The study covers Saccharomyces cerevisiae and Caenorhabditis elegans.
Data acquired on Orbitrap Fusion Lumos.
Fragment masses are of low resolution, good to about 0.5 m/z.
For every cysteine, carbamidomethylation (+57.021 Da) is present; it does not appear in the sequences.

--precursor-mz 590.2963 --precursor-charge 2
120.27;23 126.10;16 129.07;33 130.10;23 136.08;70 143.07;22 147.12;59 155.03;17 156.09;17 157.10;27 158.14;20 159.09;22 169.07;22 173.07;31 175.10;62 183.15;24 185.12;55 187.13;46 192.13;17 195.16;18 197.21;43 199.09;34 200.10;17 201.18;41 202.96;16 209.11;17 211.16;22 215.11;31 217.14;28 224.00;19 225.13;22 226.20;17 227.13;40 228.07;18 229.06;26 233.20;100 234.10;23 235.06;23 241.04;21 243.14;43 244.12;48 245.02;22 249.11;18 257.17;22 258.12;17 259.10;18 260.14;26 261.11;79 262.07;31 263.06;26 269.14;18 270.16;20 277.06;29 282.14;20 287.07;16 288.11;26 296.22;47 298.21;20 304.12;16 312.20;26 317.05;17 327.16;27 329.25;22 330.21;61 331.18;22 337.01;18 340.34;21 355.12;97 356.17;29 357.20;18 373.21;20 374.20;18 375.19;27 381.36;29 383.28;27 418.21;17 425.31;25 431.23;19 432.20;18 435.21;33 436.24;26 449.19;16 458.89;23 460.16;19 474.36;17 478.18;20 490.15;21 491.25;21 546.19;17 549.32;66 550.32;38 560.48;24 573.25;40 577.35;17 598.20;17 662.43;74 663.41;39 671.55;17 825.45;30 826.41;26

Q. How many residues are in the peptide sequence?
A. Peptide length = 9 residues.

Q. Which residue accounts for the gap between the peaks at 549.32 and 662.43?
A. The residue matching the gap of 113.11 is leucine or isoleucine (L/I), residue mass 113.08.

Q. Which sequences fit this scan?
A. (-nh3)-QDQYLNFIR (prob. 99%)

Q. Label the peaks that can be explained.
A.
136.08,Y immonium
157.10,y1-H2O
175.10,y1
199.09,a2
209.11,b2-H2O
227.13,b2
270.16,y2-H2O
288.11,y2
327.16,a3
355.12,b3
356.17,b3+i
418.21,y3-NH3
435.21,y3
549.32,y4
662.43,y5
663.41,y5+i
825.45,y6

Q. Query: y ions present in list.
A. y1, y2, y3, y4, y5 and y6.

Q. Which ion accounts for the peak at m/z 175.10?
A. The peak at m/z 175.10 is the ion y1, which here means the last residue (R), charge 1+.

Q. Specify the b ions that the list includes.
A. b2 and b3.